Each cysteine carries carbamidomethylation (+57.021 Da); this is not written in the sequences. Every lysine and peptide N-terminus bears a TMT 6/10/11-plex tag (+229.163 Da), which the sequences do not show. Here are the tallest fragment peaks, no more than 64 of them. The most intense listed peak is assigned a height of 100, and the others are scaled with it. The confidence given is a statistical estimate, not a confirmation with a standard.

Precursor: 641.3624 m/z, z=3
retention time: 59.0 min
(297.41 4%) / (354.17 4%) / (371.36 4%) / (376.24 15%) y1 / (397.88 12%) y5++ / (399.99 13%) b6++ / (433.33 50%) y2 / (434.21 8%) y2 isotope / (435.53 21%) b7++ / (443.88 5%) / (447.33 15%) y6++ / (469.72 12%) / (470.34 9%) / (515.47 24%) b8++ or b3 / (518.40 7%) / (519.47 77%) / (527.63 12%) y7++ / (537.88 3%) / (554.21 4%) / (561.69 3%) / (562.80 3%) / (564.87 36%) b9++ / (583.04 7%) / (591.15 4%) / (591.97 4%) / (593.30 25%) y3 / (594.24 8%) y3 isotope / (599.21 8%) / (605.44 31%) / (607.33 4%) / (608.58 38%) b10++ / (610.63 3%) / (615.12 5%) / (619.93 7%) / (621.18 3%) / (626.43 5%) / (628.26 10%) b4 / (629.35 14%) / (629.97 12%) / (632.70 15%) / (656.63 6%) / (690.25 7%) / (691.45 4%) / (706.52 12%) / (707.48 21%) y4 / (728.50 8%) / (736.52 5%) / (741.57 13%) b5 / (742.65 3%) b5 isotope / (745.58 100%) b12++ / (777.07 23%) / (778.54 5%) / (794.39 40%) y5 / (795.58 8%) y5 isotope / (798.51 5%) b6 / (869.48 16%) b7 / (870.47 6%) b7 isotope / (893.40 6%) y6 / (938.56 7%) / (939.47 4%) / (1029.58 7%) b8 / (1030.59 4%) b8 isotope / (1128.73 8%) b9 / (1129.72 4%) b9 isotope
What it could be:
#1 ALTLLGACVSNCGK 0.90
Calculated mass: 1921.0531 Da; Error: +6.4 ppm; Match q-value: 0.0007; Organism: Homo sapiens; Observed mass: 1921.065 Da; Specificity: one end was not made by the enzyme

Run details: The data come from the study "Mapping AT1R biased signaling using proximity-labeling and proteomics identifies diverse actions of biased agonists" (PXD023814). Sample species: Homo sapiens. The sample: material: cells (streptavidin-enriched proximity-labeled proteins); genotype: doxycycline-inducible AT1R-APEX overexpression; extract: biotin-streptavidin enrichment; method: TMT multiplexed labeling, Orbitrap. Enzyme: trypsin. How were the ions fragmented? By CID. Fragment m/z values are accurate only to about 0.5.